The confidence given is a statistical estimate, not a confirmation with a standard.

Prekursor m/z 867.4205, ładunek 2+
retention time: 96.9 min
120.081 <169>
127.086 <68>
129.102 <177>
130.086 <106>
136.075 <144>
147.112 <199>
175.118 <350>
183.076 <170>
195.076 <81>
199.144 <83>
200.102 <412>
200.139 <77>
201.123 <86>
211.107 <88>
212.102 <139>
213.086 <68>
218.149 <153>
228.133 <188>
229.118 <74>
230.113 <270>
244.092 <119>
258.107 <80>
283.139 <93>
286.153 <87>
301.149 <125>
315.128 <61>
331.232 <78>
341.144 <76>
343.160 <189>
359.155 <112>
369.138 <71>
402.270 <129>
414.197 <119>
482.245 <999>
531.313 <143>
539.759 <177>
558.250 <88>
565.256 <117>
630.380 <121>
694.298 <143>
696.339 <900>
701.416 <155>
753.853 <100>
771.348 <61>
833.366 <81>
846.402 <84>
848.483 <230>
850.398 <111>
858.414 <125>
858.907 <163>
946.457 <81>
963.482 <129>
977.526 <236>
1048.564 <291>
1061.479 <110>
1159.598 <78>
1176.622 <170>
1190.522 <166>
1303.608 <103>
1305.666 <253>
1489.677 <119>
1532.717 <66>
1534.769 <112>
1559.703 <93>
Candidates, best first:
1. VQDALEDLREMQMR: secure
Mods: none; Calculated mass: 1732.8236 Da; Mass error: +1.6 ppm; Bonds covered: 9 of 13; Protein: Neoverrucotoxin subunit beta-like (LOC115571480, A0A671Y352); Taxon: Sparus aurata
Fragment annotation: 175.118 = y1 | 200.139 = a2 | 201.123 = internal DL-CO | 211.107 = b2-NH3 | 228.133 = b2 | 229.118 = internal DL | 244.092 = internal QD | 315.128 = internal QDA | 343.160 = b3 | 414.197 = b4 | 482.245 = y7++ | 539.759 = y8++ | 565.256 = y4 | 694.298 = y5 | 696.339 = y11++ | 753.853 = y12++ | 771.348 = b7 | 833.366 = y6-NH3 | 850.398 = y6 | 858.414 = prec-H2O++ | 858.907 = prec-NH3++ | 946.457 = y7-NH3 | 963.482 = y7 | 1061.479 = y8-NH3 | 1190.522 = y9-NH3 | 1303.608 = y10-NH3 | 1489.677 = y12-NH3 | 1559.703 = b13

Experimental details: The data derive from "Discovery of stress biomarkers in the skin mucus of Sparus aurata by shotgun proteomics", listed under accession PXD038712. Sample source (organism): Sparus aurata. Conditions of this sample: material: skin mucus; treatment: hypoxia. Peptides were produced with trypsin as the protease. Measured on Q Exactive.